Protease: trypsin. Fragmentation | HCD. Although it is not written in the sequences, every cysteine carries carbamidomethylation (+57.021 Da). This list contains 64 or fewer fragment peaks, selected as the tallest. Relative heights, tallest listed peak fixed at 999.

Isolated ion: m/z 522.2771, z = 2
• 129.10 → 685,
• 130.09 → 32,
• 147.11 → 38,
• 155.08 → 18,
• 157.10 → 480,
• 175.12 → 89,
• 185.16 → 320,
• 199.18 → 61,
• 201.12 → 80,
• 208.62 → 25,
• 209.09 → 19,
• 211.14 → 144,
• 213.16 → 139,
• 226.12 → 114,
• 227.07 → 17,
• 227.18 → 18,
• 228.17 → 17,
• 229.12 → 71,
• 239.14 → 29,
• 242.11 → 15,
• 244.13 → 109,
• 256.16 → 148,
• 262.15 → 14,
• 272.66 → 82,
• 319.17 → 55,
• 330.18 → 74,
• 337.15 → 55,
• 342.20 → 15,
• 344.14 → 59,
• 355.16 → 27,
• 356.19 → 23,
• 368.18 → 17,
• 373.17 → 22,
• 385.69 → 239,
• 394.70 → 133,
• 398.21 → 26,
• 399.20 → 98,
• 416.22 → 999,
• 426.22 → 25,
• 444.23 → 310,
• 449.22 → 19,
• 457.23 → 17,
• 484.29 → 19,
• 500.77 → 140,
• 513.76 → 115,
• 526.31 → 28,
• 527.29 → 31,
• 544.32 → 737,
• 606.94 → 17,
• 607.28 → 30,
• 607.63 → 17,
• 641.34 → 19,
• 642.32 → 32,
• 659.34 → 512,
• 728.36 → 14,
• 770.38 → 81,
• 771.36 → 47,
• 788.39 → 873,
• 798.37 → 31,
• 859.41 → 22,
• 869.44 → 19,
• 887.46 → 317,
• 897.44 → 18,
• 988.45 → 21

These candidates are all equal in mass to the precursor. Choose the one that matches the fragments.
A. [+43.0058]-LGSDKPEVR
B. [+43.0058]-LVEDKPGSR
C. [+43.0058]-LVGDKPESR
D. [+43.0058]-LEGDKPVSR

Answer: B, [+43.0058]-LVEDKPGSR.

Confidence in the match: 99%
Ion assignments:
ion	m/z
a1	129.10
int PG	155.08
b1	157.10
y1	175.12
int VE-CO	201.12
y4^2	208.62
a2	228.17
int VE	229.12
int PGS	242.11
int DK	244.13
b2	256.16
y2	262.15
y5^2	272.66
y3	319.17
y6^2	330.18
int VED	344.14
int EDK-H2O	355.16
int EDK	373.17
y7-H2O^2	385.69
y7^2	394.70
y4-H2O	398.21
y4-NH3	399.20
y4	416.22
y8^2	444.23
prec-NH3^2	513.76
y5-H2O	526.31
y5-NH3	527.29
y5	544.32
y6-H2O	641.34
y6-NH3	642.32
y6	659.34
y7-H2O	770.38
y7-NH3	771.36
y7	788.39
b8	869.44
y8	887.46